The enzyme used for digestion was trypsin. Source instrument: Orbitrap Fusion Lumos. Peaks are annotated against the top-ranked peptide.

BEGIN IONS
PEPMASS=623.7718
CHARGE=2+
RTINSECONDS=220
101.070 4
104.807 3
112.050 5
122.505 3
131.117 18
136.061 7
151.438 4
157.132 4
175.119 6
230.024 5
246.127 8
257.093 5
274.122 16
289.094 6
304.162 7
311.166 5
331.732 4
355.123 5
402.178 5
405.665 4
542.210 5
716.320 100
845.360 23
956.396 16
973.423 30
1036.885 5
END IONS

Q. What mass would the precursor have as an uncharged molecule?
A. The m/z less the proton mass (1.00728), all multiplied by 2, is 1245.529 Da.

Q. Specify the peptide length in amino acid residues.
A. It has 10 residues.

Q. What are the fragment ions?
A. 175.119 = y(1) +R, 304.162 = y(2) +E, 716.320 = y(6), 845.360 = y(7) +E, 973.423 = y(8) +Q, 274.122 = b(2) +LC[+57.0215], 402.178 = b(3) +Q, 956.396 = y(8)-NH3, 246.127 = a(2), 289.094 = internal-C[+57.0215]Q, 542.210 = internal-PGEEE, 101.070 = Q immonium

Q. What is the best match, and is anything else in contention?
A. LC[+57.0215]QEPGEEER (near certain, 99%)

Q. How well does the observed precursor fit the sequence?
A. We calculate m/z 623.7721, so the error is -0.4 ppm.